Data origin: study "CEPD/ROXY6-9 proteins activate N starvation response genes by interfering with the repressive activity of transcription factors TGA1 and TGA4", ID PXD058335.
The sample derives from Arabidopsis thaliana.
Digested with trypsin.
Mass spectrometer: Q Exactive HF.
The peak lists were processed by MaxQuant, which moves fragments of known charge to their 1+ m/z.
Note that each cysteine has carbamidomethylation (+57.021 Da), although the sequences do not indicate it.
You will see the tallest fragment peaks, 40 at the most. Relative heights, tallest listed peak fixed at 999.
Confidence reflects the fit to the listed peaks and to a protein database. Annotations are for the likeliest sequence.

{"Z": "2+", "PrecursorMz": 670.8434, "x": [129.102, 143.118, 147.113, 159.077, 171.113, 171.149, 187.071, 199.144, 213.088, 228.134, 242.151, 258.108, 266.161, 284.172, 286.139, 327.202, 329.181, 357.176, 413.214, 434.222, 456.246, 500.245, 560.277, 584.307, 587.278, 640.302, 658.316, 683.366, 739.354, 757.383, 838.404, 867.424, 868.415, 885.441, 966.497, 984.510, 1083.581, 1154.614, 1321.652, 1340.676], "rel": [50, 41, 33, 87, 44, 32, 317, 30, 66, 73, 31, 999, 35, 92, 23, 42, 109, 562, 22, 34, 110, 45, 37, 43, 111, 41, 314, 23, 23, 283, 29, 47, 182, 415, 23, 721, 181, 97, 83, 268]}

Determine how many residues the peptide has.
A total of 13 residues.

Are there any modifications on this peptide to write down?
No, nothing to report.

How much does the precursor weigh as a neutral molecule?
1339.672 Da. Working: subtract the proton mass 1.00728 from the m/z, then multiply by 2.

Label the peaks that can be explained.
147.113 is y1, 284.172 is y2, 413.214 is y3, 500.245 is y4, 587.278 is y5, 658.316 is y6, 757.383 is y7, 885.441 is y8, 984.510 is y9, 1083.581 is y10, 1154.614 is y11, 187.071 is b2, 258.108 is b3, 357.176 is b4, 456.246 is b5, 584.307 is b6, 683.366 is b7, 129.102 is y1-H2O, 266.161 is y2-H2O, 640.302 is y6-H2O, 867.424 is y8-H2O, 868.415 is y8-NH3, 434.222 is y8-H2O^2+, 966.497 is y9-H2O, 159.077 is a2, 329.181 is a4, 1340.676 is precursor, 143.118 is internal AV-CO, 171.113 is internal AV, 171.149 is internal VV-CO, 199.144 is internal VV, 228.134 is internal VQ, 242.151 is internal AAV, 327.202 is internal VVQ

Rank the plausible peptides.
DAAVVQVASSEHK, high